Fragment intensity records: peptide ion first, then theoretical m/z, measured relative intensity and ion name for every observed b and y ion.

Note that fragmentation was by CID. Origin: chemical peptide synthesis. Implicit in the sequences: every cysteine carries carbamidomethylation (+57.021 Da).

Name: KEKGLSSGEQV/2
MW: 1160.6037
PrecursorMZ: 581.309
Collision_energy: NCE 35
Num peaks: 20
246.14 16 y2
258.14 6 b2
386.24 16 b3
432.21 3 y4
443.26 13 b4
458.74 19 b9^2
517.26 10 y10^2
519.24 16 y5
522.77 100 b10^2
556.35 68 b5
606.27 35 y6
643.38 19 b6
719.36 10 y7
730.41 23 b7
776.38 23 y8
787.43 6 b8
904.47 23 y9
916.47 65 b9
1033.52 23 y10
1044.53 6 b10

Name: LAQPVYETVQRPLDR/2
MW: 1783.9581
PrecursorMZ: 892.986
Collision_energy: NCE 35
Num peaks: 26
290.15 2 y2
313.19 2 b3
492.78 9 y8^2
500.28 32 y4
509.31 2 b5
557.30 2 y9^2
638.84 7 y10^2
643.35 1 b11^2
656.38 2 y5
672.37 4 b6
688.37 3 y11^2
691.88 1 b12^2
736.90 52 y12^2
748.42 2 b13^2
784.44 3 y6
801.41 15 b7
836.44 11 y14^2
883.51 32 y7
984.56 7 y8
1001.53 2 b9
1113.60 2 y9
1276.66 2 y10
1285.69 29 b11
1472.79 4 y12
1495.83 3 b13
1610.85 100 b14

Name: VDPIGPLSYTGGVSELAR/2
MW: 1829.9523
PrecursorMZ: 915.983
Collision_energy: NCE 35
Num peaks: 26
312.16 1 b3
425.24 2 b4
482.26 5 b5
570.29 1 y11^2
575.31 6 y5
674.38 2 y6
675.36 3 y13^2
692.40 10 b7
703.87 11 y14^2
731.40 4 y7
760.41 1 y15^2
779.43 5 b8
788.43 7 y8
808.94 100 y16^2
866.45 5 y17^2
889.47 10 y9
942.49 3 b9
1043.54 4 b10
1052.54 9 y10
1100.56 1 b11
1139.57 10 y11
1256.65 4 b13
1349.71 14 y13
1406.73 17 y14
1585.81 1 b16
1656.85 2 b17

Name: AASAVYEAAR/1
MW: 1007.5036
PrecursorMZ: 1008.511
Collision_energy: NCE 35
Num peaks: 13
301.15 10 b4
317.19 100 y3
400.22 42 b5
446.24 36 y4
563.28 23 b6
609.30 31 y5
692.33 68 b7
708.37 40 y6
763.36 54 b8
779.40 74 y7
834.40 32 b9
866.44 73 y8
937.47 24 y9

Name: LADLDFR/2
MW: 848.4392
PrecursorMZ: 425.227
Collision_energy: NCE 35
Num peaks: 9
185.13 28 b2
300.16 12 b3
322.19 25 y2
413.24 6 b4
437.21 15 y3
528.27 15 b5
550.30 12 y4
665.33 100 y5
736.36 14 y6

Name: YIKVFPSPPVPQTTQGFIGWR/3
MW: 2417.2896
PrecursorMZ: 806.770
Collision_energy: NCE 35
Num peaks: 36
361.20 1 y2
418.22 7 y3
504.32 3 b4
515.29 3 b9^2
531.30 4 y4
564.83 5 b10^2
597.31 1 y10^2
613.35 2 b11^2
645.83 100 y11^2
651.39 10 b5
677.38 3 b12^2
678.37 4 y5
727.91 2 b13^2
735.39 13 y6
743.89 2 y13^2
748.44 2 b6
778.43 7 b14^2
792.42 38 y14^2
835.47 17 b7
842.46 6 b15^2
863.45 7 y7
870.97 2 b16^2
884.46 16 y16^2
932.52 1 b8
944.50 5 b17^2
958.00 8 y17^2
964.50 7 y8
1001.05 9 b18^2
1007.53 6 y18^2
1029.58 3 b9
1065.55 9 y9
1071.58 8 y19^2
1122.60 5 b20^2
1128.65 52 b10
1193.61 2 y10
1290.66 22 y11